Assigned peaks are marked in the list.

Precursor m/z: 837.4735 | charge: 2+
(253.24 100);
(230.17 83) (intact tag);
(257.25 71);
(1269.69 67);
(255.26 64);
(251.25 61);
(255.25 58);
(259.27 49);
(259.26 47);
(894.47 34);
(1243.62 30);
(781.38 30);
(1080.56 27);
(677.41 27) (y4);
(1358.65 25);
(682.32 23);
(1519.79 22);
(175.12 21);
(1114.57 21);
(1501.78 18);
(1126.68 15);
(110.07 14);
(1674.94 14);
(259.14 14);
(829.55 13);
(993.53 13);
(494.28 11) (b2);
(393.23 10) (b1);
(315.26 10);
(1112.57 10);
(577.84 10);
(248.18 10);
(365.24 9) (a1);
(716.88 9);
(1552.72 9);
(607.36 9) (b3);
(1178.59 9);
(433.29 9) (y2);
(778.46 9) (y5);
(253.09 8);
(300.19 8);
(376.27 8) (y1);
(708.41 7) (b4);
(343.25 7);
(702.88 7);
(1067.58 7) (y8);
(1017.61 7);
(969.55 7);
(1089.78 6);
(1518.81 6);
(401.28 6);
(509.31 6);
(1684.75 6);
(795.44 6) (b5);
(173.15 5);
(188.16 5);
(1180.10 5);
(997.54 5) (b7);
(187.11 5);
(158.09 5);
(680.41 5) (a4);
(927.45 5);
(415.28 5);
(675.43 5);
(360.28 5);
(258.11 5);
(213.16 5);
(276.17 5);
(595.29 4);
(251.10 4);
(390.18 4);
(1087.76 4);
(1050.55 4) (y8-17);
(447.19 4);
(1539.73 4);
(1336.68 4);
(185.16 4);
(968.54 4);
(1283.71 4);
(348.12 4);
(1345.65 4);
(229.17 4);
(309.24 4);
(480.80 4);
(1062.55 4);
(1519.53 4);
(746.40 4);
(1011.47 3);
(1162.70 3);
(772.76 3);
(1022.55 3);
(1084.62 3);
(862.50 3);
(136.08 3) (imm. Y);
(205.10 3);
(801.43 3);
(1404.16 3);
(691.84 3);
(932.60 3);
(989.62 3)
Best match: (+229.16)-YTLTSTTPFGK(+229.16)
Probability: 90%
Molecular formula: C72[13C]8H126N14[15N]2O22 | Mass error: -7.0 ppm | Intensity explained: 15% | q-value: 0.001 | Precursor neutral mass: 1672.932 Da | Order not fixed by the main ion series: P8-F9

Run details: Species sampled: Mytilus galloprovincialis. The sample: material: oocytes; multiplexed conditions: seawater control, DMSO 1.5 M, ethylene glycol 1.5 M, each cryoprotectant with flash freezing or monitored slow freezing; fraction: 7. The proteins had been digested by trypsin. Instrument of acquisition: LTQ Orbitrap Elite.